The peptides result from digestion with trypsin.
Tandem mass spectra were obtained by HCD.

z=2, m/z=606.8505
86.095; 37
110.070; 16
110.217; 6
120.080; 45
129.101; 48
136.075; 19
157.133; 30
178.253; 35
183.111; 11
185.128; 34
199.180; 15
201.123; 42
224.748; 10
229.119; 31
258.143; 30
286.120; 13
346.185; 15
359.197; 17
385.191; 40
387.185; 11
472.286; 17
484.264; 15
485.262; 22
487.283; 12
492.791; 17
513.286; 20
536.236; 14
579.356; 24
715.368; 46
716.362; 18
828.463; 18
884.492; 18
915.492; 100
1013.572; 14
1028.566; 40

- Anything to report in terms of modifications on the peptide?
  No.

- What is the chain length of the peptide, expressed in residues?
  11 residues in total.

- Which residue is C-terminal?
  Residue: arginine (R).

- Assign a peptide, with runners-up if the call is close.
  ALISLNELSPR
Confidence: 99%
Other candidates: nothing close

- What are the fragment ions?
  * 86.095 = immonium L/I
* 157.133 = a2
* 185.128 = b2
* 472.286 = y4
* 715.368 = y6
* 828.463 = y7
* 915.492 = y8
* 1028.566 = y9

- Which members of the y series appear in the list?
  y4, y6, y7, y8 and y9.

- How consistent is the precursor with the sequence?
  m/z calculated: 606.8510. Resulting error: -0.8 ppm.

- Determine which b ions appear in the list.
  b2.